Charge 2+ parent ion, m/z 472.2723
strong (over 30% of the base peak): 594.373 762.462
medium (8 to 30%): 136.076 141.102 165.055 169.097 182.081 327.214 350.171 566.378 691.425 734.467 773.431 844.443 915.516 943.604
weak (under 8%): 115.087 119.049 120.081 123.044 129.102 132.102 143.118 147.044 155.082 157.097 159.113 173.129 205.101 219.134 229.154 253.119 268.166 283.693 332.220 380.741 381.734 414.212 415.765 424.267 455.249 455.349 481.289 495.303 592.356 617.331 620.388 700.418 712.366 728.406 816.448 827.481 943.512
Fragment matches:
136.076  imm Y
141.102  internal-PA-28
143.118  a2
155.082  internal-PG
169.097  internal-PA
182.081  y1
253.119  y2
268.166  internal-PGL
327.214  b3
350.171  y3
381.734  b8^2
424.267  b4
481.289  b5
566.378  a6
594.373  b6
617.331  y6
691.425  b7
734.467  a8
762.462  b8
773.431  y7
Proposed sequence: AVRPGLPAY 99%
Chemical formula: C44H70N12O11 | Share of listed intensity explained: 74% | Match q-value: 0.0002 | Protein: Vacuolar protein sorting-associated protein 18 homolog (VPS18, Q9P253) | Location: 882-890 | Species: Homo sapiens | Neutral mass: 942.530 Da

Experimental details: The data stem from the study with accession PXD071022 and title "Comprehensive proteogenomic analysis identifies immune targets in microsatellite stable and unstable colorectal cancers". Sample organism: Homo sapiens. Sample conditions: material: primary tumor tissue (colon); clinical group: colorectal adenocarcinoma; extract: HLA class I peptides (W6/32 immunoprecipitation). No protease was used to prepare these peptides. Measured on Orbitrap Ascend.